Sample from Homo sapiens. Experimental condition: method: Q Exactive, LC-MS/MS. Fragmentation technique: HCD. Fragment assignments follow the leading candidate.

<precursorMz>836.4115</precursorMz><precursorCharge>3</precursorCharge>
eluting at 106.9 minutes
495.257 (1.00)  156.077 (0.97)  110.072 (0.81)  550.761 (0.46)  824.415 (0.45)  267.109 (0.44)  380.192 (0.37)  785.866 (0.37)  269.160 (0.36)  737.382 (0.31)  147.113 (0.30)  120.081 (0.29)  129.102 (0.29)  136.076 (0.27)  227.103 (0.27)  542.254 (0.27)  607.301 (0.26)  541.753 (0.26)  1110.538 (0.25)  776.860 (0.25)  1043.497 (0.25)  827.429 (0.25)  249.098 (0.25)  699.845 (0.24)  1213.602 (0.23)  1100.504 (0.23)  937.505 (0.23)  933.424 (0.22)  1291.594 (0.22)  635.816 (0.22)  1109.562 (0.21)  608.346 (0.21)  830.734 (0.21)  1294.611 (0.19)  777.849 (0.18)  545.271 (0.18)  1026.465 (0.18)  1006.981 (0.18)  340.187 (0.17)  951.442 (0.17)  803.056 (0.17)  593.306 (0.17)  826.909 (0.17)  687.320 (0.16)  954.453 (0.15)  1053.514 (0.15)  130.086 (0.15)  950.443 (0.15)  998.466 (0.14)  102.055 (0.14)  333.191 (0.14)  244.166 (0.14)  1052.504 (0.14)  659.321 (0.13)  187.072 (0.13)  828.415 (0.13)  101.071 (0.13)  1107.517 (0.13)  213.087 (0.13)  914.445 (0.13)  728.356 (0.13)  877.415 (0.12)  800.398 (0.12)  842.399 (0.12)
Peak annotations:
imm. Q	101.071
a1	102.055
imm. H	110.072
imm. Y	136.076
y1	156.077
internal-EG	187.072
b2-18	213.087
internal-PE	227.103
y2	269.160
internal-ELP	340.187
y3-18	380.192
y4	495.257
b9-18^2	541.753
b9-17^2	542.254
b9^2	550.761
b10^2	607.301
y5	608.346
b11^2	635.816
b5	687.320
b12^2	699.845
b13^2	728.356
y6	737.382
b14-18^2	776.860
b14^2	785.866
b6	800.398
y7	824.415
precursor-17^3	830.734
b15^2	842.399
b16-17^2	877.415
b7	914.445
y8	937.505
b17^2	950.443
b18-17^2	998.466
b18^2	1006.981
b8-17	1026.465
b8	1043.497
b9	1100.504
y10	1109.562
b10	1213.602
y12	1294.611
Best match: ETYHRINEGIGQGDLSELPELH - 99%
Modified residues: none | Molecular formula: C108H167N31O38 | Bond coverage: 16 of 21 | Protein's organism: Homo sapiens